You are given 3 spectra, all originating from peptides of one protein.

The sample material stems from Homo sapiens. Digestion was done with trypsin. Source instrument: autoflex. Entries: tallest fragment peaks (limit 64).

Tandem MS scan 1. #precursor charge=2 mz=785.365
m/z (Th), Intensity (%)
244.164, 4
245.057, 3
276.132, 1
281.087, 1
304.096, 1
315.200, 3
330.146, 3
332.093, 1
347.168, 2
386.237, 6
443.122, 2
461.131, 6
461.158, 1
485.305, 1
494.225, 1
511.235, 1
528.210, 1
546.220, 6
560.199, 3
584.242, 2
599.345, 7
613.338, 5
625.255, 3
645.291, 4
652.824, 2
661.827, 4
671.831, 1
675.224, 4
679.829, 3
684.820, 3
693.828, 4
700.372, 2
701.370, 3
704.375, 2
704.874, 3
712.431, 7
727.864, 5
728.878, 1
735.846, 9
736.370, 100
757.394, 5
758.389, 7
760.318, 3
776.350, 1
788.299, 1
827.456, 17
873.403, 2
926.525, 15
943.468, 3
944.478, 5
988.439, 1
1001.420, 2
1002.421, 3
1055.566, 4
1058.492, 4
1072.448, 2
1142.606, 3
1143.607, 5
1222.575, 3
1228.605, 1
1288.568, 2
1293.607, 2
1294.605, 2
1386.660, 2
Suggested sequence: IS[+79.9663]M[+15.9949]SEVDLNVAAPK
Posterior probability: 95%
Not ruled out: ISM[+15.9949]S[+79.9663]EVDLNVAAPK (prob. 5%)
The site of the modification is ambiguous.
Labelled peaks (first sequence):
  244.164 y_2
  281.087 b_2
  315.200 y_3
  330.146 b_3-H3PO4
  386.237 y_4
  485.305 y_5
  546.220 b_5-H3PO4
  599.345 y_6
  645.291 b_6-H3PO4
  679.829 y_13-H3PO4++
  712.431 y_7
  736.370 p-H3PO4++
  760.318 b_7-H3PO4
  776.350 p-H2O++
  827.456 y_8
  873.403 b_8-H3PO4
  926.525 y_9
  1055.566 y_10
  1142.606 y_11
  1143.607 y_11 iso1
Another precursor seems to contribute: FQAYDWGSPVQNR, charge 2, m/z 784.37; its peaks: b_2 276.132, b_3 347.168, y_5 613.338, b_5 625.255, y_6 700.372, y_7 757.394, y_8 943.468, y_9 1058.492

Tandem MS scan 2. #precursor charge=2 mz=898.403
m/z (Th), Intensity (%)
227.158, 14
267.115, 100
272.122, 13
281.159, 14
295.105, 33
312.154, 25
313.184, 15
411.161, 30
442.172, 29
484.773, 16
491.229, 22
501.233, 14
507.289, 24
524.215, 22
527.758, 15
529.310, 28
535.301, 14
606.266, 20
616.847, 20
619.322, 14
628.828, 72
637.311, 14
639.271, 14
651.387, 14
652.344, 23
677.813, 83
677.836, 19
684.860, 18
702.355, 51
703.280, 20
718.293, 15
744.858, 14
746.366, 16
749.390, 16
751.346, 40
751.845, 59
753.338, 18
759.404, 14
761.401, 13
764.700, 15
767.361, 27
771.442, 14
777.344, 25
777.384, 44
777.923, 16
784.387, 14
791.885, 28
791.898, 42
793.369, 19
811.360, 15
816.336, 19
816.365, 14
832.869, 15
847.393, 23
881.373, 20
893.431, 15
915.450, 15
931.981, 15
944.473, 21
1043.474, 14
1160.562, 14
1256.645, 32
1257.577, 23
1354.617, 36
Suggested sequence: MYFPDVEFDIKS[+79.9663]PK
Posterior probability: 99%
Labelled peaks:
  267.115 a_2
  295.105 b_2
  312.154 int. PDV
  313.184 y_3-H3PO4
  411.161 y_3
  442.172 b_3
  628.828 y_11-H3PO4++
  652.344 y_5
  677.813 y_11++
  702.355 y_12-H3PO4++
  751.346 y_12++
  751.845 y_12++ iso1
  753.338 b_6
  767.361 y_6
  816.336 b_13-H2O++
  832.869 y_13++
  1043.474 y_8
  1256.645 y_11-H3PO4
  1257.577 y_10
  1354.617 y_11

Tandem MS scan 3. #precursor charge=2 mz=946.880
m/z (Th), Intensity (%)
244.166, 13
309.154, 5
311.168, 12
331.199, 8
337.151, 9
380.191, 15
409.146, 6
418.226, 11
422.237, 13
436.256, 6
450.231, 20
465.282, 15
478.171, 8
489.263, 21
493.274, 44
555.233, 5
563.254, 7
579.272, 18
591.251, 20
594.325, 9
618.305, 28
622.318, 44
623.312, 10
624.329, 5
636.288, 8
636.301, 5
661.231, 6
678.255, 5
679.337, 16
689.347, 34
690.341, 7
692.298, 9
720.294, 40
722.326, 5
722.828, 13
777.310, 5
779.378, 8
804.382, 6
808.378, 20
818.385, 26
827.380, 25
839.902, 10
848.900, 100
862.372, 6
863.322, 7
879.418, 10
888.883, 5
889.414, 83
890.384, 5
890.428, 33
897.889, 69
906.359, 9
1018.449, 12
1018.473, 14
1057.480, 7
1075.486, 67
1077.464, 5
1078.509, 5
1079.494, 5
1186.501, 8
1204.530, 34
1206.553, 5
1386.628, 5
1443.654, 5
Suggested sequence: AS[+79.9663]LGS[+79.9663]LEGEAEAEASSPK
Posterior probability: 99%
Labelled peaks:
  244.166 y_2
  311.168 b_4-H3PO4
  331.199 y_3
  409.146 b_4
  418.226 y_4
  478.171 b_5-H3PO4
  489.263 y_5
  591.251 b_6-H3PO4
  618.305 y_6
  689.347 y_7
  720.294 b_7-H3PO4
  722.326 y_15-H3PO4++
  777.310 b_8-H3PO4
  818.385 y_8
  862.372 y_17-H3PO4++
  889.414 y_9
  897.889 p-H3PO4++
  906.359 b_9-H3PO4
  1018.473 y_10
  1057.480 y_11-H2O
  1075.486 y_11
  1186.501 y_12-H2O
  1204.530 y_12
  1386.628 y_14-H3PO4
  1443.654 y_15-H3PO4

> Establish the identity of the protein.
Neuroblast differentiation-associated protein AHNAK (AHNAK, Q09666).